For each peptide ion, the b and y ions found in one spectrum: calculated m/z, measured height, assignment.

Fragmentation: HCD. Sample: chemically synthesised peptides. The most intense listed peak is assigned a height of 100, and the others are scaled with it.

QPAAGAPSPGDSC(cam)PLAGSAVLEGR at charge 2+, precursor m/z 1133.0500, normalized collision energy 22
175.119	2	y1
232.140	16	y2
361.183	11	y3
368.193	3	b4
474.267	21	y4
496.251	22	b6
573.336	6	y5
644.373	3	y6
680.336	6	b8
731.405	3	y7
788.426	17	y8
793.386	15	y16++
859.463	9	y9
885.428	100	y18++
920.947	13	y19++
949.437	26	b11
949.457	26	y20++
984.976	15	y21++
1020.494	15	y22++
1069.021	2	y23++
1069.600	21	y11
1229.631	3	y12
1316.663	13	y13
1477.674	2	b16
1585.764	33	y16
1672.796	3	y17
1769.849	45	y18
1897.907	2	y20

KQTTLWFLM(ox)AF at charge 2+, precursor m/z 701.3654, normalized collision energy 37
166.086	97	y1
237.123	51	y2
257.161	19	b2
358.208	12	b3
379.713	9	b6++
384.159	35	y3
453.248	7	b7++
459.256	6	b4
497.243	7	y4
509.790	1	b8++
572.340	37	b5
583.307	2	b9++
758.420	73	b6
905.488	100	b7
1018.572	34	b8

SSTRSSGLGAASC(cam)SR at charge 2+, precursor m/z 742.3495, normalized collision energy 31
175.119	32	y1
262.151	12	y2
422.182	7	y3
432.220	35	b4
452.728	7	b10++
488.246	11	b11++
509.214	25	y4
519.252	20	b5
580.251	29	y5
606.284	11	b6
651.288	16	y6
655.318	17	y13++
663.306	8	b7
708.309	69	y7
776.390	24	b8
821.393	13	y8
833.411	16	b9
878.415	40	y9
904.448	32	b10
965.447	51	y10
975.485	40	b11
1052.479	100	y11
1062.517	27	b12
1222.548	15	b13
1309.580	19	b14

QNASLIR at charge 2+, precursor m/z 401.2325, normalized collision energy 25
175.119	29	y1
243.109	4	b2
288.203	25	y2
401.287	100	y3
488.319	29	y4
559.356	31	y5
673.399	11	y6